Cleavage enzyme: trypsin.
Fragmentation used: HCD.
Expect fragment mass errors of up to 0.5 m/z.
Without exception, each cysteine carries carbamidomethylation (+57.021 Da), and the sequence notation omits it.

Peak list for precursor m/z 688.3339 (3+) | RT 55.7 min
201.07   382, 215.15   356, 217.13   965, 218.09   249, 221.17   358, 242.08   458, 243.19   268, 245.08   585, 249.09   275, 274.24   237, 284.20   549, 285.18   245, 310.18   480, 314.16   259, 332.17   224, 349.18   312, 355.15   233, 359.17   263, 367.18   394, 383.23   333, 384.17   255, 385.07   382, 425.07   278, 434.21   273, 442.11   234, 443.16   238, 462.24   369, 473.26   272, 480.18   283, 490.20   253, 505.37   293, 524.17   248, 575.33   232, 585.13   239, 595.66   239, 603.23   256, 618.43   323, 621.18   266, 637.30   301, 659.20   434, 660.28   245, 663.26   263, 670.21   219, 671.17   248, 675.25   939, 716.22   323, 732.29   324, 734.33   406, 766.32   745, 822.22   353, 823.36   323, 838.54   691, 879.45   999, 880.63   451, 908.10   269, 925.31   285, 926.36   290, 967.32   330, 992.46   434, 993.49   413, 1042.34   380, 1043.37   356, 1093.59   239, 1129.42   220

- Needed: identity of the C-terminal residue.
  K = lysine.

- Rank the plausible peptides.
  IMLGTFALSSGYYDAYYK (prob. 0.99)

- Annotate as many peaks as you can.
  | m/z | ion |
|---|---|
| 310.18 | y2 |
| 473.26 | y3 |
| 659.20 | y5 |
| 822.22 | y6 |
| 1042.34 | y8 |
| 1129.42 | y9 |
| 245.08 | b2 |
| 663.26 | b6 |
| 734.33 | b7 |
| 621.18 | b12(2+) |
| 217.13 | a2 |
| 660.28 | y5 M+1 |

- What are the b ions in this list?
  b2, b6, b7 and b12.

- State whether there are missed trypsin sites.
  No, none.

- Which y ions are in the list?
  y2, y3, y5, y6, y8 and y9.

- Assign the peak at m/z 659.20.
  The peak at m/z 659.20 comes from y5, that is, the last 5 residues (DAYYK), charge 1+.